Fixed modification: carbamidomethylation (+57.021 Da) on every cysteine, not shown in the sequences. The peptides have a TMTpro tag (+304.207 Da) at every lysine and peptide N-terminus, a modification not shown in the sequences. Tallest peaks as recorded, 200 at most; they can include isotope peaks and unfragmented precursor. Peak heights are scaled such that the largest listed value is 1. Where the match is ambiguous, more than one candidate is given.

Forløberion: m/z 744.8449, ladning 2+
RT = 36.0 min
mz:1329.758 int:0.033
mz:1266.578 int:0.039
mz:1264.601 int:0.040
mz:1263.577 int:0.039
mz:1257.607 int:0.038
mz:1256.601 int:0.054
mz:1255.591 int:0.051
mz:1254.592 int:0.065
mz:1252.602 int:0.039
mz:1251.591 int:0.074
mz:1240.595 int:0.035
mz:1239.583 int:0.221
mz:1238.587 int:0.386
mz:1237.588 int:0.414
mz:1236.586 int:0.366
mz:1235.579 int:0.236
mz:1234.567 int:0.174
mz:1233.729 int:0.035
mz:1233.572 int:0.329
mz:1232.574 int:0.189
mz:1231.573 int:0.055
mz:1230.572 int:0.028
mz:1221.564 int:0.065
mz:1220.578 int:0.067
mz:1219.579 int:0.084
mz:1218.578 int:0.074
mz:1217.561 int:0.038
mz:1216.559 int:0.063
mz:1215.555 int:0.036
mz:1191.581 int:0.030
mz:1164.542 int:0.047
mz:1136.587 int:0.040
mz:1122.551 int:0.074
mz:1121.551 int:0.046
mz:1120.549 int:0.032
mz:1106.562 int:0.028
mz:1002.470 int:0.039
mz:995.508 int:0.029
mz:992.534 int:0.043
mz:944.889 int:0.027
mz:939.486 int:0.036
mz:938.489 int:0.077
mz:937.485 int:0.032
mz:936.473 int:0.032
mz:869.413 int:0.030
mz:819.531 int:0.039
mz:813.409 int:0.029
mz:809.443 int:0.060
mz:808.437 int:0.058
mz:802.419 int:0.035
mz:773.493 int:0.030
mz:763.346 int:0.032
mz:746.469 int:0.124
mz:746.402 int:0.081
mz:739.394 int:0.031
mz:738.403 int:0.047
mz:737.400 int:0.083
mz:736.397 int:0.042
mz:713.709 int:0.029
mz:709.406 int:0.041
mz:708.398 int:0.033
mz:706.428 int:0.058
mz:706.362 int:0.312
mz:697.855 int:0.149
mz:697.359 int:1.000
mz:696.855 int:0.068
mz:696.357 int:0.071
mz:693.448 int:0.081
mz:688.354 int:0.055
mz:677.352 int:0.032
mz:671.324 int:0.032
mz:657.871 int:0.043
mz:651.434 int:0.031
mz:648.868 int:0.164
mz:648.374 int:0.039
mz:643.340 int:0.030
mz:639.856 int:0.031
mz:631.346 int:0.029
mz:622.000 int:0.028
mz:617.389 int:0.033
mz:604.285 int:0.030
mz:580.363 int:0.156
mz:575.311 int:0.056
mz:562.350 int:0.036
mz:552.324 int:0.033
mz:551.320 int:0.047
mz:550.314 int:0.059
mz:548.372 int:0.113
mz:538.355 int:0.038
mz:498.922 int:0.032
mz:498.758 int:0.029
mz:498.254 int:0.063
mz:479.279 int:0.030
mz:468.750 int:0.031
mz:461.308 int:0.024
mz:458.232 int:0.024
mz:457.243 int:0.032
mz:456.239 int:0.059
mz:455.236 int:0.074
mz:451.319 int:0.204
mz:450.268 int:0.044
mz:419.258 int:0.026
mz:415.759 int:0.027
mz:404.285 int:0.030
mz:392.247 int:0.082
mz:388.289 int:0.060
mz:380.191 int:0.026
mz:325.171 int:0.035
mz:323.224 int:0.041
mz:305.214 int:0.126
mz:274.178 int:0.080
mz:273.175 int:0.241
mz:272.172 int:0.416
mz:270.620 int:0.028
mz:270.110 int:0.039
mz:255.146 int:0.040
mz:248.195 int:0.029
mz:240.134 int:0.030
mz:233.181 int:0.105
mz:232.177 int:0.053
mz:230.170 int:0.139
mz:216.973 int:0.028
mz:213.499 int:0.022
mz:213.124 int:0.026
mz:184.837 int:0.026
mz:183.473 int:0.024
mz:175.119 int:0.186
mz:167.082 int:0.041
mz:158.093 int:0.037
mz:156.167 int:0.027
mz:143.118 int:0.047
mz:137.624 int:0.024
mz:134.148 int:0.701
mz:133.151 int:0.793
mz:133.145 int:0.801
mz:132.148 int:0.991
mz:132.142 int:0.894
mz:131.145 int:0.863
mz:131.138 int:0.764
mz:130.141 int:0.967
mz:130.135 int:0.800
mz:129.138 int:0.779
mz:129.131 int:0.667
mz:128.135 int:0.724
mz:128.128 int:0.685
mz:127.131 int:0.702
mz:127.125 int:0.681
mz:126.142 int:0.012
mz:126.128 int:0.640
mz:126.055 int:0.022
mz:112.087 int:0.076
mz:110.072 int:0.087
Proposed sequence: SSAWAEGGS(ph)PR, probability 90%
PTMs: phosphorylation on S9
Chemical formula: C54[13C]7H95N16[15N]2O23P
Monoisotopic mass: 1487.6731 Da
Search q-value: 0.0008
Protein match: Junction-mediating and -regulatory protein (JMY, Q8N9B5)
Species: Homo sapiens
Precursor neutral mass: 1487.675 Da
Fragment annotation: 175.119: y1 +R; 272.172: y2 +P; 392.247: b1 +S; 479.279: b2 +S; 550.314: b3 +A; 736.397: b4 +W; 936.473: b6 +AE; 158.093: y1-NH3; 255.146: y2-NH3; 455.236: y5-H3PO4; 708.398: a4; 112.087: Imm-R-NH3; 305.214: whole tag; 126.128: reporter ion; 127.125: reporter ion; 127.131: reporter ion; 128.128: reporter ion; 128.135: reporter ion; 129.131: reporter ion; 129.138: reporter ion; 130.135: reporter ion; 130.141: reporter ion; 131.138: reporter ion; 131.145: reporter ion; 132.142: reporter ion; 132.148: reporter ion; 133.145: reporter ion; 133.151: reporter ion; 134.148: reporter ion; 937.485: b6 isotope

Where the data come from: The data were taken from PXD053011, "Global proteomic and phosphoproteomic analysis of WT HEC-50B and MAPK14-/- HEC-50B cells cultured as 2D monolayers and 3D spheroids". The analysed material came from Homo sapiens. Sample conditions: strain: HEC-50B; material: cells; time: 12 days culture; extract: phosphopeptides (Fe-NTA enrichment); mixed conditions: wild type and MAPK14 knockout, 2D monolayer and 3D spheroid; fraction: 3. The proteins underwent trypsin digestion. Instrument and fragmentation method: Orbitrap Exploris 480, HCD.